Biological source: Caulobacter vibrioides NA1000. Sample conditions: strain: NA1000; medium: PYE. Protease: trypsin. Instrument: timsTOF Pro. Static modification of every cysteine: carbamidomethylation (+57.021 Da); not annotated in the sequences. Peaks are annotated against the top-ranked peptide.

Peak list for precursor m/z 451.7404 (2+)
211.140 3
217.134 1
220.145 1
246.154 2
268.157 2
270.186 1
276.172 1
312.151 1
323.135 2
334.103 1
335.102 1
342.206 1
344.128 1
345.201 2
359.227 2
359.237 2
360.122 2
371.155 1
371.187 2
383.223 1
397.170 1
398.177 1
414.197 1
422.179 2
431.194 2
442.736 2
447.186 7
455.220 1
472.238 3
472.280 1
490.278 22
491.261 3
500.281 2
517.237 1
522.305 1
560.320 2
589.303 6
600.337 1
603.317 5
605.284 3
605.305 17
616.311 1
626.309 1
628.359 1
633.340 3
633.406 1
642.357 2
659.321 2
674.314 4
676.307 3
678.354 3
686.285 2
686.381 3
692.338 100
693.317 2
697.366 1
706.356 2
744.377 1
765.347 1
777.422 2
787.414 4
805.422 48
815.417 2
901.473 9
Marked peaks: 246.154 is y2, 359.237 is y3, 490.278 is y4, 605.305 is y5, 692.338 is y6, 805.422 is y7, 211.140 is b2, 342.206 is y3-NH3, 674.314 is y6-H2O, 787.414 is y7-H2O, 442.736 is precursor-H2O(2+), 334.103 is int SDM, 431.194 is int DMIA, 447.186 is int LSDM
Candidate: PLSDMIAR
Confidence: 99%
Molecular formula: C38H67N11O12S | Theoretical neutral mass: 901.4691 Da | Mass error: -3.2 ppm | Explained intensity: 68% | Cleavages seen: 6 of 7 | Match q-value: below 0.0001 | Protein: Small ribosomal subunit protein uS8 (rpsH, B8H4E8) | Species: Caulobacter vibrioides | Observed mass: 901.466 Da | Residues whose order the peaks leave open: A7-R8